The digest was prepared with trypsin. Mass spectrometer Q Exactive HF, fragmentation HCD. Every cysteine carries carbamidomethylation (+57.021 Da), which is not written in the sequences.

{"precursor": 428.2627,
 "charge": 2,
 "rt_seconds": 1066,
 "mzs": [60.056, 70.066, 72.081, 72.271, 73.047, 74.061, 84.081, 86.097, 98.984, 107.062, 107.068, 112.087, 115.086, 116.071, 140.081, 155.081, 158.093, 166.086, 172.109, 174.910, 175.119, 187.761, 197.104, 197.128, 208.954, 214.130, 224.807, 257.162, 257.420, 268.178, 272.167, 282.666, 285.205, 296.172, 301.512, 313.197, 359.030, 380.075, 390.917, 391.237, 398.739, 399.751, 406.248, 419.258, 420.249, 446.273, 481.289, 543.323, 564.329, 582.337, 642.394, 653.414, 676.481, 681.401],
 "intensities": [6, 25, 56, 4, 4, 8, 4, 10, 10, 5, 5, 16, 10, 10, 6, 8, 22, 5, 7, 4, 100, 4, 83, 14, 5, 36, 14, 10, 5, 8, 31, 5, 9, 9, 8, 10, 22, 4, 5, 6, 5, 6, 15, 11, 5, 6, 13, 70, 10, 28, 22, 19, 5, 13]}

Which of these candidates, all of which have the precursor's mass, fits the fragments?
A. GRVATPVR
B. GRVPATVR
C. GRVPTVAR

GRVPATVR, candidate B.

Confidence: 99%
Explained peaks: 70.066 (P immonium), 72.081 (V immonium), 74.061 (T immonium), 112.087 (R-NH3 immonium), 158.093 (y1-NH3), 175.119 (y1), 197.104 (b2-NH3), 197.128 (int VP), 214.130 (b2), 257.162 (y2-NH3), 272.167 (y5^2), 282.666 (b6-H2O^2), 285.205 (a3), 296.172 (b3-NH3), 313.197 (b3), 391.237 (y7-NH3^2), 399.751 (y7^2), 419.258 (parent-H2O^2), 446.273 (y4), 481.289 (b5), 543.323 (y5), 564.329 (b6-H2O), 582.337 (b6), 642.394 (y6), 653.414 (a7), 681.401 (b7)